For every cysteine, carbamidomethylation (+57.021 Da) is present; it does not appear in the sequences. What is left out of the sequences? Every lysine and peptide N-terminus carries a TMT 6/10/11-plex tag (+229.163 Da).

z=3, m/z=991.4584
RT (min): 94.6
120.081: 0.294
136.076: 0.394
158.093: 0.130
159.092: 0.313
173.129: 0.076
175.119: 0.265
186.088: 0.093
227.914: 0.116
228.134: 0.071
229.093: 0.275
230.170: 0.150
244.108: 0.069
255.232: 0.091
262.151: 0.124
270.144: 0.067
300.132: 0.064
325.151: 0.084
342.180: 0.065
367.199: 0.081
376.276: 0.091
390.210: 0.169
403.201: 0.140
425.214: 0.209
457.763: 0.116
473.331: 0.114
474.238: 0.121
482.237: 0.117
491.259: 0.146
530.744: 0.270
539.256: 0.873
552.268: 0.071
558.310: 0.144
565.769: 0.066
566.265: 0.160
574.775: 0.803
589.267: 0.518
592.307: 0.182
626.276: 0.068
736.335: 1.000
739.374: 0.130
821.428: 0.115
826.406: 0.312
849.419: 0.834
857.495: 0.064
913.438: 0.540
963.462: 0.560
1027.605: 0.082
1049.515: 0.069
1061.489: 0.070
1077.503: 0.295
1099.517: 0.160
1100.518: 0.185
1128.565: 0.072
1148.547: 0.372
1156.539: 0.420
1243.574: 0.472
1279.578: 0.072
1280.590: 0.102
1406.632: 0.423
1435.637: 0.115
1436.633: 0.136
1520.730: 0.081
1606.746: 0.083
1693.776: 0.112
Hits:
#1 EDDFLNNAMSSLYSGWSSFTTGASR (prob. 0.99)
Mods: only the fixed ones | Explained intensity: 71% | From protein: ADP-ribosylation factor GTPase-activating protein 1 (ARFGAP1, Q8N6T3) | Observed mass: 2971.353 Da | Residues whose order the peaks leave open: E1-D2, S11-L12, G22-A23
Matched peaks: y(1) = 175.12; y(2) = 262.15; y(4) = 390.21; y(5) = 491.26; y(6) = 592.31; y(7) = 739.37; y(8) = 826.41; y(9) = 913.44; y(10) = 1099.52; y(11) = 1156.54; y(12) = 1243.57; y(13) = 1406.63; y(15) = 1606.75; y(16) = 1693.78; b(2) = 474.24; b(3) = 589.27; b(4) = 736.34; b(5) = 849.42; b(6) = 963.46; b(7) = 1077.50; b(8) = 1148.55; b(9) = 1279.58; y(1)-NH3 = 158.09; b(11)-H2O = 1435.64; b(11)-NH3 = 1436.63; a(5) = 821.43; a(7) = 1049.52; int NA = 186.09; int LN = 228.13; int NN = 229.09; int GW = 244.11; int NNA = 300.13; int LNN = 342.18; imm F = 120.08; imm Y = 136.08; imm W = 159.09; intact tag = 230.17; y(10)+i = 1100.52; b(9)+i = 1280.59

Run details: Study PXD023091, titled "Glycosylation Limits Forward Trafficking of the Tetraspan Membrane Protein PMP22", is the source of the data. Species of origin: Homo sapiens. Conditions of this sample: strain: HEK293; material: cell lysate; treatment: anti-myc co-immunoprecipitation (PMP22 bait); extract: anti-myc immunoprecipitate; method: TMT 6-plex, MudPIT LC-MS/MS. Digest: trypsin. Peptide fragmentation: HCD.